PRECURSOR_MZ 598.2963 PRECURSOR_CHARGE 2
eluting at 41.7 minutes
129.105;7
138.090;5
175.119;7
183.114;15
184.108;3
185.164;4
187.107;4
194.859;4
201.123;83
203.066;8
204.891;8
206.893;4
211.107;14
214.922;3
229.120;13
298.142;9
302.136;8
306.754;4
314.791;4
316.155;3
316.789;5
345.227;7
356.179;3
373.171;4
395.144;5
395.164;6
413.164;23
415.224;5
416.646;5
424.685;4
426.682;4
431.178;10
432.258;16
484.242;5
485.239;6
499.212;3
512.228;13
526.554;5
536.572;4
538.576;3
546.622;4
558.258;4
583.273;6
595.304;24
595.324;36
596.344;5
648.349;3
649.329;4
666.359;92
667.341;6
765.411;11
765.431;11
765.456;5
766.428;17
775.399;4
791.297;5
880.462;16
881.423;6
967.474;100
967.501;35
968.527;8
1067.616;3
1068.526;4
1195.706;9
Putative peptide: EVSDVAYSGIR [0.99]
Molecular formula: C51H82N14O19
Matched intensity: 65%
Order not shown by the fragments: E1-V2, G9-I10
Peak annotations: y(1) = 175.119, y(3) = 345.227, y(4) = 432.258, y(5) = 595.324, y(6) = 666.359, y(7) = 765.431, y(8) = 880.462, y(9) = 967.474, y(9)(2+) = 484.242, b(2) = 229.120, b(3) = 316.155, b(4) = 431.178, y(4)-17 = 415.224, y(6)-18 = 648.349, y(6)-17 = 649.329, b(2)-18 = 211.107, b(3)-18 = 298.142, b(4)-18 = 413.164, b(5)-18 = 512.228, b(6)-18 = 583.273, a(2) = 201.123, internal VS = 187.107, internal SD = 203.066, internal VSD = 302.136, internal SDVA = 373.171

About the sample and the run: The study covers Pan troglodytes and Pongo pygmaeus. Conditions of this sample: material: sperm cells. The peptides result from digestion with trypsin. The instrument in this experiment was Orbitrap Fusion.